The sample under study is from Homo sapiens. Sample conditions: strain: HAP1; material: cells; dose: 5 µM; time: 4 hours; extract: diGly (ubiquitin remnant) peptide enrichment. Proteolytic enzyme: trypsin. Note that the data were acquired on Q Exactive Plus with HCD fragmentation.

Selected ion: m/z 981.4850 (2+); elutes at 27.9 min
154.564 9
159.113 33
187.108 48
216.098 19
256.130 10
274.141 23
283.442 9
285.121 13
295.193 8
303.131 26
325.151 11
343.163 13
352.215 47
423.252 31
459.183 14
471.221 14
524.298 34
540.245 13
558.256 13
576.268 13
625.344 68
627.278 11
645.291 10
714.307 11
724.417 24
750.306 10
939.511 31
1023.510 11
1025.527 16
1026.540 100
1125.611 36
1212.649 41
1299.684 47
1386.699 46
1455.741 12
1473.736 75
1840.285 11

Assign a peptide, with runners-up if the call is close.
SVSSQSSSSVSSQVTTAGSGK[Label:2H(4)]
ID confidence: confident

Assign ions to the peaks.
159.113 a2, 187.108 b2, 216.098 internal SQ, 256.130 b3-18, 274.141 b3, 285.121 internal SSQ-18, 295.193 y3, 303.131 internal SSQ, 343.163 b4-18, 352.215 y4, 423.252 y5, 471.221 b5-18, 524.298 y6, 558.256 b6-18, 576.268 b6, 625.344 y7, 645.291 b7-18, 724.417 y8, 939.511 y10, 1026.540 y11, 1125.611 y12, 1212.649 y13, 1299.684 y14, 1386.699 y15, 1455.741 y16-18, 1473.736 y16

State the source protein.
CDKN2A-interacting protein (CDKN2AIP, Q9NXV6), residues 209 to 229.

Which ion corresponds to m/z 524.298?
The m/z 524.298 peak is y6, meaning the last 6 residues (TAGSGK), charge 1+.